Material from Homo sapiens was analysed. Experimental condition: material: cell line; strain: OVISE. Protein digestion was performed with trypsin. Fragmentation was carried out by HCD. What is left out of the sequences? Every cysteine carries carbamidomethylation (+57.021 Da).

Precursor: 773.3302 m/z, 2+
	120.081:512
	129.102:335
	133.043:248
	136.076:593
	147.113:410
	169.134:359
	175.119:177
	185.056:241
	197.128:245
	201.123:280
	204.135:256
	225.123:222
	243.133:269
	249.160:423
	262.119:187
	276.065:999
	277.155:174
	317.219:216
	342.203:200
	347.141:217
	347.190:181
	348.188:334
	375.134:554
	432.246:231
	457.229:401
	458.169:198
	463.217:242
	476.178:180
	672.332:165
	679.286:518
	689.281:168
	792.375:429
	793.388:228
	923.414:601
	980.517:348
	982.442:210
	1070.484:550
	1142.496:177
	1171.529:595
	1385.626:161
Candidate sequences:
  CDVTFMLSEDGSGK (prob. 99%)
Modified residues: only the fixed ones | Molecular formula: C63H100N16O25S2 | Precursor mass error: -1.8 ppm | Protein match: Hexokinase HKDC1 (HKDC1, Q2TB90) | Order not fixed by the main ion series: S8-E9, G11-S12
Peaks accounted for: y1 (147.113) | y2 (204.135) | y4 (348.188) | y5 (463.217) | y7 (679.286) | y8 (792.375) | y9 (923.414) | y10 (1070.484) | y11 (1171.529) | y13 (1385.626) | b2 (276.065) | b3 (375.134) | b4 (476.178) | y1-H2O (129.102) | b4-H2O (458.169) | a1 (133.043) | a3 (347.141) | VT internal (201.123) | imm(F) (120.081)